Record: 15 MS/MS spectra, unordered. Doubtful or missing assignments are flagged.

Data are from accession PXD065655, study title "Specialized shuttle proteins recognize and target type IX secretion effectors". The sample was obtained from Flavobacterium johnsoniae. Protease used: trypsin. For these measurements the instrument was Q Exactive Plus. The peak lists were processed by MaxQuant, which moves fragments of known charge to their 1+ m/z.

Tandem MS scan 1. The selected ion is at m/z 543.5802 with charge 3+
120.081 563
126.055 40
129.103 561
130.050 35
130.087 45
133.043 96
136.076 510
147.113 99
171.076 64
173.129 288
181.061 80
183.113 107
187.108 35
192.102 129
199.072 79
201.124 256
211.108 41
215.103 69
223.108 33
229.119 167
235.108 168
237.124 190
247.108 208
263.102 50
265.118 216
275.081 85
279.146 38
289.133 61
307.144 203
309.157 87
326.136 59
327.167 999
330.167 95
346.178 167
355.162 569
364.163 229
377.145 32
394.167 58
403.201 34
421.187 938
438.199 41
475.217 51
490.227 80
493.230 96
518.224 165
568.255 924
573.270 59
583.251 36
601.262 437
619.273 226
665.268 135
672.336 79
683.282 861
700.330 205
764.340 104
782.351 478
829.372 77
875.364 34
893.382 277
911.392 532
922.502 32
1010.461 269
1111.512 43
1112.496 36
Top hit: ES(-h2o)GVYTVEVDFGGC(cam)K
Est. probability: 50%
Other possibilities: E(-h2o)SGVYTVEVDFGGC(cam)K 25%; ESGVYT(-h2o)VEVDFGGC(cam)K 10%
The fragments leave the site open.
Matched peaks for the first candidate: 120.081 [F immonium]; 129.103 [y1-H2O]; 130.087 [y1-NH3]; 133.043 [C(cam) immonium]; 136.076 [Y immonium]; 147.113 [y1]; 171.076 [a2]; 173.129 [int TV-CO]; 181.061 [b2-H2O]; 183.113 [int TV-H2O]; 187.108 [int VD-CO]; 199.072 [b2]; 201.124 [int TV]; 211.108 [int VE-H2O]; 215.103 [int VD]; 229.119 [int VE]; 235.108 [int DF-CO]; 237.124 [int YT-CO]; 247.108 [int YT-H2O]; 263.102 [int DF]; 265.118 [int YT]; 275.081 [int GGC(cam)]; 289.133 [y2-H2O]; 307.144 [y2]; 327.167 [a4]; 330.167 [int TVE]; 355.162 [b4]; 364.163 [y3]; 377.145 [int DFGG]; 421.187 [y4]; 490.227 [a5]; 493.230 [int YTVE]; 518.224 [b5]; 568.255 [y5]; 601.262 [b6-H2O]; 619.273 [b6]; 665.268 [y6-H2O]; 683.282 [y6]; 700.330 [b7-H2O]; 764.340 [y7-H2O]; 782.351 [y7]; 829.372 [b8-H2O]; 893.382 [y8-H2O]; 911.392 [y8]; 1010.461 [y9]; 1111.512 [y10]

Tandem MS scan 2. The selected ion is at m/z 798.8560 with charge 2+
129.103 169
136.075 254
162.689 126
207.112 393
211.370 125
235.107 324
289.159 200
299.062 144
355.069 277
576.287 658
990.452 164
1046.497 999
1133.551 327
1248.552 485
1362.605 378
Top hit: not identified

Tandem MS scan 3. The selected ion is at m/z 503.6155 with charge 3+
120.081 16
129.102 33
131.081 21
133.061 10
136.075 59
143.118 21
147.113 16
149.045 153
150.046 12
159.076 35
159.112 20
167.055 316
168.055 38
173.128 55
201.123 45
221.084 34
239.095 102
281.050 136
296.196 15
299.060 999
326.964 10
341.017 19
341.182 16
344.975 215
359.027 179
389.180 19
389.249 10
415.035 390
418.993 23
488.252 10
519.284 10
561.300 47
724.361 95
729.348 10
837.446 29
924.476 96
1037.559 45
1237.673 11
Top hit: TGLSIISLYGDNKK
Est. probability: 90%
Matched peaks: 129.102 [y1-H2O]; 131.081 [a2]; 136.075 [Y immonium]; 147.113 [y1]; 159.076 [b2]; 341.182 [b4-H2O]; 389.249 [y3]; 519.284 [y9^2]; 561.300 [y5]; 724.361 [y6]; 837.446 [y7]; 924.476 [y8]; 1037.559 [y9]; 1237.673 [y11]

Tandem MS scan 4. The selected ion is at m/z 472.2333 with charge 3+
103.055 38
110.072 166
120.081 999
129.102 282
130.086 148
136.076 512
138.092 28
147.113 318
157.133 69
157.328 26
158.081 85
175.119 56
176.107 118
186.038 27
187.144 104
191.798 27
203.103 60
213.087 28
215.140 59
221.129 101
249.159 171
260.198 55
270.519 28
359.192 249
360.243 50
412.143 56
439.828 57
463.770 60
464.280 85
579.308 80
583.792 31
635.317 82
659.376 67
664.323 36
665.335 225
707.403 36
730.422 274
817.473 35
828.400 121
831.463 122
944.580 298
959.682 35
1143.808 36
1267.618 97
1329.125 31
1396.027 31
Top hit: FTENESKN(deam)GFIK
Est. probability: 98%
Matched peaks: 120.081 [F immonium]; 129.102 [y1-H2O]; 130.086 [y1-NH3]; 147.113 [y1]; 221.129 [a2]; 260.198 [y2]; 464.280 [y4]; 579.308 [y5]; 583.792 [y10^2]; 707.403 [y6]; 1267.618 [y11]

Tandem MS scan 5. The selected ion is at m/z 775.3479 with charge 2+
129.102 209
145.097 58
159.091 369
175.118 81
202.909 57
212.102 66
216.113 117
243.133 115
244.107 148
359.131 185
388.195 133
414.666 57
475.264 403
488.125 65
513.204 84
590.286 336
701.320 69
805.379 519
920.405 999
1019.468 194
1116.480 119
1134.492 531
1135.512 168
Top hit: ATGWDVDSQN(deam)GTAAR
Est. probability: 98%
Matched peaks: 145.097 [a2]; 159.091 [W immonium]; 175.118 [y1]; 212.102 [b3-H2O]; 216.113 [int GW-CO]; 244.107 [int GW]; 359.131 [int GWD]; 475.264 [y5]; 513.204 [b5-H2O]; 590.286 [y6]; 701.320 [y7-NH3]; 805.379 [y8]; 920.405 [y9]; 1019.468 [y10]; 1116.480 [y11-H2O]; 1134.492 [y11]

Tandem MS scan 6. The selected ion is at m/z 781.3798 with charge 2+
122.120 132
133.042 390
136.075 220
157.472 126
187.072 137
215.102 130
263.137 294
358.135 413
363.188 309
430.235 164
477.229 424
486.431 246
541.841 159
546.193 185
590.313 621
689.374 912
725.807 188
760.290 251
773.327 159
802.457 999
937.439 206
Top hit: VDC(cam)GDNVIVINSEK
Est. probability: 90%
Matched peaks: 133.042 [C(cam) immonium]; 215.102 [b2]; 363.188 [y3]; 477.229 [y4]; 590.313 [y5]; 689.374 [y6]; 760.290 [b7]; 802.457 [y7]

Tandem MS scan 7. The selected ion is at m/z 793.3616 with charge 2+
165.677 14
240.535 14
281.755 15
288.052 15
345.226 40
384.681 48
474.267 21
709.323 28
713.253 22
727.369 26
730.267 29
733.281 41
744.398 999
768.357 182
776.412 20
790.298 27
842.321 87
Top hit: no peptide assigned

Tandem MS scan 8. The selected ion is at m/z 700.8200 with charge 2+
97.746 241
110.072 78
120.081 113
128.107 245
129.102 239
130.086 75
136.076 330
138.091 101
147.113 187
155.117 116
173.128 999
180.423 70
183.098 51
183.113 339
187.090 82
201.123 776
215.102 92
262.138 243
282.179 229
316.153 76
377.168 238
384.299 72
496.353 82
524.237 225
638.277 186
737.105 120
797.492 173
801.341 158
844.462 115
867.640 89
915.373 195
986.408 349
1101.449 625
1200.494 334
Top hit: VTVDANYNFN(deam)DK
Est. probability: 98%
Matched peaks: 120.081 [F immonium]; 129.102 [y1-H2O]; 130.086 [y1-NH3]; 136.076 [Y immonium]; 147.113 [y1]; 173.128 [a2]; 183.113 [b2-H2O]; 201.123 [b2]; 215.102 [int VD]; 262.138 [y2]; 282.179 [b3-H2O]; 377.168 [y3]; 524.237 [y4]; 638.277 [y5]; 801.341 [y6]; 915.373 [y7]; 986.408 [y8]; 1101.449 [y9]; 1200.494 [y10]

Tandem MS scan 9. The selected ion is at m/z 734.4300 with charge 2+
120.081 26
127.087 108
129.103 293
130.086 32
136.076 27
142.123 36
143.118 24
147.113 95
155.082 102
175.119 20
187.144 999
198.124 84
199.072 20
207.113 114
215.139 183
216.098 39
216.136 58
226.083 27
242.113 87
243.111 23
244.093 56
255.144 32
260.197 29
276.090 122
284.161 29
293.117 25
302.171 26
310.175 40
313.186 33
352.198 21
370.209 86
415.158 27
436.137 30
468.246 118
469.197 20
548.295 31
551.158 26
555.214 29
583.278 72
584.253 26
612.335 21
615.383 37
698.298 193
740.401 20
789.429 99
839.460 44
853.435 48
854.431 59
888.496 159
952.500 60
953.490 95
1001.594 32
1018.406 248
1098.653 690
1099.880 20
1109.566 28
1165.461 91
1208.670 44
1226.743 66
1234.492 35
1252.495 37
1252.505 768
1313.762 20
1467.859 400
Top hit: GPSKPSSVIQNIIK
Est. probability: 99%
Matched peaks: 127.087 [a2]; 129.103 [y1-H2O]; 130.086 [y1-NH3]; 147.113 [y1]; 155.082 [b2]; 242.113 [b3]; 260.197 [y2]; 313.186 [int PSK]; 352.198 [b4-H2O]; 370.209 [b4]; 548.295 [b11^2]; 612.335 [int PSSVIQ]; 615.383 [y5]; 740.401 [b8]; 1001.594 [y9]; 1098.653 [y10]; 1208.670 [b12]; 1226.743 [y11]; 1467.859 [parent]

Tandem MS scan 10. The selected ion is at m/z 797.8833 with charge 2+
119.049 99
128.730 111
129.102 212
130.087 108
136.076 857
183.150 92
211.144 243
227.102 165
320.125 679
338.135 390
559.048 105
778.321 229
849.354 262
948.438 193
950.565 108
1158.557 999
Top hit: SSYVPLVANDSAEN(deam)K
Est. probability: 50%
Other possibilities: SSYVPLVAN(deam)DSAENK 40%
The fragments leave the site open.
Matched peaks for the first candidate: 129.102 [y1-H2O]; 130.087 [y1-NH3]; 136.076 [Y immonium]; 183.150 [int PL-CO]; 211.144 [int PL]; 320.125 [b3-H2O]; 338.135 [b3]; 778.321 [y7]; 849.354 [y8]; 948.438 [y9]; 1158.557 [y11]

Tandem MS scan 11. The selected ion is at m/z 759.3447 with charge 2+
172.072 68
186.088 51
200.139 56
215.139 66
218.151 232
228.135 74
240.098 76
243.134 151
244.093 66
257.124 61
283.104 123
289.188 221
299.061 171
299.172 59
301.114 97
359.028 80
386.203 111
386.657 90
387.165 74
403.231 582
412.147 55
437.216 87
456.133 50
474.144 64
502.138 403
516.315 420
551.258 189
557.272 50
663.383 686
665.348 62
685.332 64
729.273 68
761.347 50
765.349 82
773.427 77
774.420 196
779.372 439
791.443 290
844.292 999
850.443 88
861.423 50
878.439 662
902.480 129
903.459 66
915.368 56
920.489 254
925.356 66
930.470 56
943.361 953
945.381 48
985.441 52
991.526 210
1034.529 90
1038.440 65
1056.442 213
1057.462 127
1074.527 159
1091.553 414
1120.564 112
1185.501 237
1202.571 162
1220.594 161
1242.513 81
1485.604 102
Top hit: no reliable match

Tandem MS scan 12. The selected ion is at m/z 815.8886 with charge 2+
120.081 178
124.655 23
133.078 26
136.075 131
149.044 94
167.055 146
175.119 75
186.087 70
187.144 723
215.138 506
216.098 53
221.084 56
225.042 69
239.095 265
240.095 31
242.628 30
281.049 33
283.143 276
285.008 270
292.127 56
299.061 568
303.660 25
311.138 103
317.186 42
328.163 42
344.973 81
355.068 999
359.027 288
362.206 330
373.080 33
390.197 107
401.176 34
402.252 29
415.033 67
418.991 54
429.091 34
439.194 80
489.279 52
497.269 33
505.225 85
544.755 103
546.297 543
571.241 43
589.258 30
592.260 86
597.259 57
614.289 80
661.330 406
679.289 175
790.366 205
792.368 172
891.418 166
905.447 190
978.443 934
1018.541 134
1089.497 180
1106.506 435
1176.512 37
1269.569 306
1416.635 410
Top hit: TIFYQSTEN(deam)GSINR
Est. probability: 99%
Matched peaks: 120.081 [F immonium]; 136.075 [Y immonium]; 175.119 [y1]; 187.144 [a2]; 215.138 [b2]; 216.098 [int QS]; 283.143 [int FY-CO]; 292.127 [int YQ]; 311.138 [int FY]; 362.206 [b3]; 402.252 [y3]; 439.194 [int FYQ]; 489.279 [y4]; 544.755 [y10-H2O^2]; 546.297 [y5]; 661.330 [y6]; 790.366 [y7]; 891.418 [y8]; 978.443 [y9]; 1106.506 [y10]; 1269.569 [y11]; 1416.635 [y12]

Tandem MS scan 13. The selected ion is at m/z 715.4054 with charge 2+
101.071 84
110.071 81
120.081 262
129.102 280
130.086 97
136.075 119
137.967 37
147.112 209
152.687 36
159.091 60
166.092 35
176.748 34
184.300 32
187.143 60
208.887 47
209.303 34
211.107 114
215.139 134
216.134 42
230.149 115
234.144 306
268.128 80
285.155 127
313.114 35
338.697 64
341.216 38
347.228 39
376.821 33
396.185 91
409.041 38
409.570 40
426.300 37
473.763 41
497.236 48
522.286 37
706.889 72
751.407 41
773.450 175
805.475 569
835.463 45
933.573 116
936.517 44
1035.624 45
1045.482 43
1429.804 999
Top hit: IN(-nh3)GQTKPITFLSK
Est. probability: 70%
Matched peaks: 101.071 [Q immonium]; 120.081 [F immonium]; 129.102 [y1-H2O]; 130.086 [y1-NH3]; 147.112 [y1]; 187.143 [int IT-CO]; 211.107 [b2]; 215.139 [int IT]; 216.134 [y2-H2O]; 230.149 [int TK]; 234.144 [y2]; 268.128 [b3]; 347.228 [y3]; 396.185 [b4]; 497.236 [b5]; 706.889 [parent-NH3^2]; 805.475 [y7]; 835.463 [b8]; 933.573 [y8]; 936.517 [b9]; 1429.804 [parent]

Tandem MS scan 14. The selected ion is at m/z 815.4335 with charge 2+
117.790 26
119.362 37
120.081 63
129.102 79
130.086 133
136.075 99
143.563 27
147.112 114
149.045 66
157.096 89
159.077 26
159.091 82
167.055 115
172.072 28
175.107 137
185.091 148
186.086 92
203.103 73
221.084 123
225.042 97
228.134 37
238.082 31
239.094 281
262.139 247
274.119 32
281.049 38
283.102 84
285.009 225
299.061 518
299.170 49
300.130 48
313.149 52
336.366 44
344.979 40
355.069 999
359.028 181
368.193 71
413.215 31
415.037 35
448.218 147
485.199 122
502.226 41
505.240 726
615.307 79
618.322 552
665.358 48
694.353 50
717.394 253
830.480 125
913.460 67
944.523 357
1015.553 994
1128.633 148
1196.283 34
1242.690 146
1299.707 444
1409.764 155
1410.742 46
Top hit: TTQGNIANLVIGWDK
Est. probability: 99%
Matched peaks: 129.102 [y1-H2O]; 130.086 [y1-NH3]; 147.112 [y1]; 159.091 [W immonium]; 172.072 [int GN]; 175.107 [a2]; 185.091 [b2-H2O]; 186.086 [int QG]; 203.103 [b2]; 228.134 [int NI]; 262.139 [y2]; 299.170 [int NIA]; 300.130 [int QGN]; 313.149 [b3-H2O]; 413.215 [int QGNI]; 448.218 [y3]; 485.199 [b5-NH3]; 502.226 [b5]; 505.240 [y4]; 615.307 [b6]; 618.322 [y5]; 717.394 [y6]; 830.480 [y7]; 913.460 [b9]; 944.523 [y8]; 1015.553 [y9]; 1128.633 [y10]; 1242.690 [y11]; 1299.707 [y12]; 1409.764 [y13-H2O]; 1410.742 [y13-NH3]

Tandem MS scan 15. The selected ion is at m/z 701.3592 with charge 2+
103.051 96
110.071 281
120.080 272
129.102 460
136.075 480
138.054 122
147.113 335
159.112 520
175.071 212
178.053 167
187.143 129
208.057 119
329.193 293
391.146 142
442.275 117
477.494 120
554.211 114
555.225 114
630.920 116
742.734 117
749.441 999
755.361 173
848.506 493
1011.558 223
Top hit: SSTDYVGHLLGPR
Est. probability: 99%
Matched peaks: 110.071 [H immonium]; 136.075 [Y immonium]; 175.071 [b2]; 329.193 [y3]; 391.146 [b4]; 442.275 [y4]; 554.211 [b5]; 749.441 [y7]; 848.506 [y8]; 1011.558 [y9]